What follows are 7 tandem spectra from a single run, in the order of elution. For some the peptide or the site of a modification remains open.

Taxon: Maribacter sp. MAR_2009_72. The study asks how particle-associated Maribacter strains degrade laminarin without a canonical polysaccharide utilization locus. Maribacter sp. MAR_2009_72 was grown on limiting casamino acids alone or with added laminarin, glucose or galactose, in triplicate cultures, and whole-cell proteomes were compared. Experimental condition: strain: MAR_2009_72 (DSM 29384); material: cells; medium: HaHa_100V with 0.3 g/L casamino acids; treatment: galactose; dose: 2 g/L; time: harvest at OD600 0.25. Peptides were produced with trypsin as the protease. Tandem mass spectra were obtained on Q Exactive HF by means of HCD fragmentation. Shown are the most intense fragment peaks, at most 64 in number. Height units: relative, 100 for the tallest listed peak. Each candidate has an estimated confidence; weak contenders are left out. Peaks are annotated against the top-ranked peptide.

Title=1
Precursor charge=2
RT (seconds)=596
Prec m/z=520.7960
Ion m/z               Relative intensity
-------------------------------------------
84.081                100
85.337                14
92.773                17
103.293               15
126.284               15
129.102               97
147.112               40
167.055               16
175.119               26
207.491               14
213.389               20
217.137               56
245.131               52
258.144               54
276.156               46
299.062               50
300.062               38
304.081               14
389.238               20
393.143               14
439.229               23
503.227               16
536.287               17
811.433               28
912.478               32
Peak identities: -
Sequences that fit: none found
Measured neutral mass: 1039.577 Da

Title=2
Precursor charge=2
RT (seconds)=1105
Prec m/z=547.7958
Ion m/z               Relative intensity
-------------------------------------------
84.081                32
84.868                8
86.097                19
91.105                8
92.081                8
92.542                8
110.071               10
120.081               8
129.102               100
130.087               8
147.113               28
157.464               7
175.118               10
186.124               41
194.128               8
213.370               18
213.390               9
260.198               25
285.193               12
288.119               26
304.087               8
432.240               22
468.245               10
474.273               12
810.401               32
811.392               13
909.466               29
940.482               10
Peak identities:
  147.113 y1 +K
  468.245 y4 +SSF
  810.401 y7 +ENV
  909.466 y8 +V
  186.124 b2 +GK
  285.193 b3 +V
  129.102 y1-H2O
  130.087 y1-NH3
  84.081 immonium K-NH3
  120.081 immonium F
Sequences that fit: {"GKVENVSSFK": "85%", "something unlisted": "15%"}
Modifications: none
Explained intensity: 57%
Measured neutral mass: 1093.577 Da
Order not shown by the fragments: G1-K2, E4-V6, S7-F9

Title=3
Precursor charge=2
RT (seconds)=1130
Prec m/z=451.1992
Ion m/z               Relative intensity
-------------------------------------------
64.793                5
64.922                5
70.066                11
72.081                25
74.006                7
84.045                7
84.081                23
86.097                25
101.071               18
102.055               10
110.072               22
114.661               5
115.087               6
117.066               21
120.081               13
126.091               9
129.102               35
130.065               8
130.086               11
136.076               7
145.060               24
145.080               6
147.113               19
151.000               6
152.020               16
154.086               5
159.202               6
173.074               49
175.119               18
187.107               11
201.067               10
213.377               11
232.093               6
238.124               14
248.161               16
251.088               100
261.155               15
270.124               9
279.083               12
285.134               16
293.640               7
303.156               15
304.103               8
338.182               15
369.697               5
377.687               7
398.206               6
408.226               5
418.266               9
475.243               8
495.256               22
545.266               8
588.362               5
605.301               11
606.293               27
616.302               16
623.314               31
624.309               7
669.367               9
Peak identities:
  147.113 y1 +K
  408.226 y3 +NF
  623.314 y5 +NT
  279.083 b2 +MM[Oxidation]
  129.102 y1-H2O
  130.086 y1-NH3
  605.301 y5-H2O
  606.293 y5-NH3
  303.156 y5-H2O++
  251.088 a2
  84.081 immonium K-NH3
  120.081 immonium F
Sequences that fit: {"MM[Oxidation]NTNFK": "30%", "M[Oxidation]MNTNFK": "25%", "something unlisted": "45%"}
These differ only in where the modification sits.
Measured neutral mass: 900.384 Da

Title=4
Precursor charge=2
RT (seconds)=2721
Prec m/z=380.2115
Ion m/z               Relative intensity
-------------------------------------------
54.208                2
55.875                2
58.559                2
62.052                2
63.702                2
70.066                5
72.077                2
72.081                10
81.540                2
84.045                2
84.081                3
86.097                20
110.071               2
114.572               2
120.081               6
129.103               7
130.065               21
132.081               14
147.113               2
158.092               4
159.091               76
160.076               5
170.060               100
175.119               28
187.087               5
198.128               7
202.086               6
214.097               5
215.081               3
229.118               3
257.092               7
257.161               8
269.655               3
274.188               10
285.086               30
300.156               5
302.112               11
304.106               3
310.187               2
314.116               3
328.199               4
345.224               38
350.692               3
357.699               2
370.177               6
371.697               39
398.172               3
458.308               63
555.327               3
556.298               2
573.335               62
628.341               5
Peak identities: -
Sequences that fit: no reliable match
Measured neutral mass: 758.408 Da

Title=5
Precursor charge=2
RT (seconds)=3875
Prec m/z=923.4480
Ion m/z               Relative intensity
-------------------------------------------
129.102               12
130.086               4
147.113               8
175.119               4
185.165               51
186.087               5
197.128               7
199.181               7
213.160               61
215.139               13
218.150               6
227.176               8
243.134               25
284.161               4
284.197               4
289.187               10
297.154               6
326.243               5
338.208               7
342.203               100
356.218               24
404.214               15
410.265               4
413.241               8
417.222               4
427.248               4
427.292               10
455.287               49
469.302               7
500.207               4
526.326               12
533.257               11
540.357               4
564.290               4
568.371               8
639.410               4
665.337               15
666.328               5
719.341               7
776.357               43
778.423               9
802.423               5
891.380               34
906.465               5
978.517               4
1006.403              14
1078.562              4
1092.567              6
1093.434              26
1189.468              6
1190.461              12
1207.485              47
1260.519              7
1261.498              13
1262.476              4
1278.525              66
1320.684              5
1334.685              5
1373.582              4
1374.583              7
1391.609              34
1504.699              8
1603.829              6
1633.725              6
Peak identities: -
Sequences that fit: unassigned
Measured neutral mass: 1844.881 Da

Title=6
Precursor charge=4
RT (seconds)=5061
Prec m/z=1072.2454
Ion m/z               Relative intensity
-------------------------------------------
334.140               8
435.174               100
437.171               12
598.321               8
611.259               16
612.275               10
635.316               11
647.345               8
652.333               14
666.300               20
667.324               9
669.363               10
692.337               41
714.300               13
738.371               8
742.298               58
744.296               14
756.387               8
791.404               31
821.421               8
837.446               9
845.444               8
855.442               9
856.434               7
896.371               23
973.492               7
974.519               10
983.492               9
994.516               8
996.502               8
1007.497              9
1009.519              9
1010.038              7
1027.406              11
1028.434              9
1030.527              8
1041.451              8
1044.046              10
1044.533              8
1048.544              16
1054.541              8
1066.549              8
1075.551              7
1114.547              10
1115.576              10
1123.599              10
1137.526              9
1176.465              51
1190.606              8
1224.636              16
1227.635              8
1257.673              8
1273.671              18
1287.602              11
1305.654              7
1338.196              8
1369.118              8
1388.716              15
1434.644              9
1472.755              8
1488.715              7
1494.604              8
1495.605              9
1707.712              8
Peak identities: -
Sequences that fit: unidentified
Measured neutral mass: 4284.952 Da

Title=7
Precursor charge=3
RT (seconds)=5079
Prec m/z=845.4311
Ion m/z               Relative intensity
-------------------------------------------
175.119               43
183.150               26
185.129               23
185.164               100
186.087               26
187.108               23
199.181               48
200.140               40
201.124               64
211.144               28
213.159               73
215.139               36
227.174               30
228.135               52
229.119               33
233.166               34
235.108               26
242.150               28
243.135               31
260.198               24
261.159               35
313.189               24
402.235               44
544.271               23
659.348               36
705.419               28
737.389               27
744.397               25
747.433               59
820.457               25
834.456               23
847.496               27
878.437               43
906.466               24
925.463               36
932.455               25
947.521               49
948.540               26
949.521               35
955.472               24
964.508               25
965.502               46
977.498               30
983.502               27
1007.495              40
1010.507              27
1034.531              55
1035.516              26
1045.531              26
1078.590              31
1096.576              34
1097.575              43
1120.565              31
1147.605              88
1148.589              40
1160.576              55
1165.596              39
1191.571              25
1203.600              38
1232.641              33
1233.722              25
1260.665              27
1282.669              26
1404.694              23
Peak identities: -
Sequences that fit: not identified
Measured neutral mass: 2533.271 Da